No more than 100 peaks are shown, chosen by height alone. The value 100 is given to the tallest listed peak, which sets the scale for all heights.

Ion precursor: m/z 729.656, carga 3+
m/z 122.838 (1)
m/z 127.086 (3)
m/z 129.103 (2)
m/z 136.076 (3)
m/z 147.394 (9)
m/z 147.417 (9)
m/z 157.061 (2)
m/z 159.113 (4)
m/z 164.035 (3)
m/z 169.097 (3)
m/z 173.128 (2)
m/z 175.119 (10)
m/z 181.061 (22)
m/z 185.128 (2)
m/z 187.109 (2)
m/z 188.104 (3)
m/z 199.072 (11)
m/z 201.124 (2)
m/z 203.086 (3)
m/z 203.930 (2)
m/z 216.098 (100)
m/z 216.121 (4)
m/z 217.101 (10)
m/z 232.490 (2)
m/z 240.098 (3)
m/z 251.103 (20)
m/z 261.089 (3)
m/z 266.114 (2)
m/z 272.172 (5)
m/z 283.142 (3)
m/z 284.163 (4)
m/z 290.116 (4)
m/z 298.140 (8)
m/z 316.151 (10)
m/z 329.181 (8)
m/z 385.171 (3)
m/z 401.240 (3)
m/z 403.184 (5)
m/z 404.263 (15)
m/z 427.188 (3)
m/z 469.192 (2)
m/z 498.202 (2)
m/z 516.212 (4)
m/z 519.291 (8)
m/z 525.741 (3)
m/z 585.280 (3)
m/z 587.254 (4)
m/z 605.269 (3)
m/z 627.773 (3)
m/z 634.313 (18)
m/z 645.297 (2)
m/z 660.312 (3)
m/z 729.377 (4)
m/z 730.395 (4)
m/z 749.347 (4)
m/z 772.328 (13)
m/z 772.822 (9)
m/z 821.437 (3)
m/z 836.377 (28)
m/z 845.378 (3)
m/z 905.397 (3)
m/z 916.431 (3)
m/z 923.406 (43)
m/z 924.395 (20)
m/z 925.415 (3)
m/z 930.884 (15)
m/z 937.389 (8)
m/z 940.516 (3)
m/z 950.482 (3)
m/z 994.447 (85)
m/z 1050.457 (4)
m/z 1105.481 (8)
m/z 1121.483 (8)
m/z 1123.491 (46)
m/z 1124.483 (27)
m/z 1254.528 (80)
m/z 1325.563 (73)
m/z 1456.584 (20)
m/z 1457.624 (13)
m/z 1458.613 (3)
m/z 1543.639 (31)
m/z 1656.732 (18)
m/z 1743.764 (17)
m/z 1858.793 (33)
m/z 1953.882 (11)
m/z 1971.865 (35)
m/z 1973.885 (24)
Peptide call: SQLN(deam)SLSMAMEASSDDDTKR - 98%
Modified residues: deamidation on N4
Molecular formula: C85H143N25O38S2
Monoisotopic mass: 2185.9467 Da
Bonds covered: 18 of 19
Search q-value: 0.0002
Protein: Immunoglobulin-binding protein 1 (LOC113496598, A0A7E5VU46)
Measured neutral mass: 2185.946 Da
Residues whose order the peaks leave open: T18-K19
Peak identities:
175.119	y1
404.263	y3
519.291	y4
634.313	y5
749.347	y6
836.377	y7
923.406	y8
994.447	y9
1123.491	y10
1254.528	y11
627.773	y11 2+
1325.563	y12
1456.584	y13
1543.639	y14
772.328	y14 2+
1656.732	y15
1743.764	y16
1858.793	y17
1971.865	y18
1050.457	y19 2+
216.098	b2
329.181	b3
905.397	y8-H2O
1105.481	y10-H2O
1953.882	y18-H2O
199.072	b2-NH3
427.188	b4-NH3
845.378	b8-NH3
188.104	a2
173.128	int SL-CO
201.124	int SL
203.086	int MA
261.089	int ME
290.116	int SMA
298.140	int LN(deam)S-H2O
316.151	int LN(deam)S
403.184	int N(deam)SLS
217.101	b2 13C

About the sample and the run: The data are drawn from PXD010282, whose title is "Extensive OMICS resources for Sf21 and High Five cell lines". Organisms in this study: Spodoptera frugiperda and Trichoplusia ni. The sample: strain: High Five; material: cells; extract: tryptic peptides, high pH reversed-phase prefractionated; method: MaxQuant Andromeda peak list, HCD FTMS. The digesting enzyme was trypsin. Charge deconvolution was applied to those fragments whose charge was readable.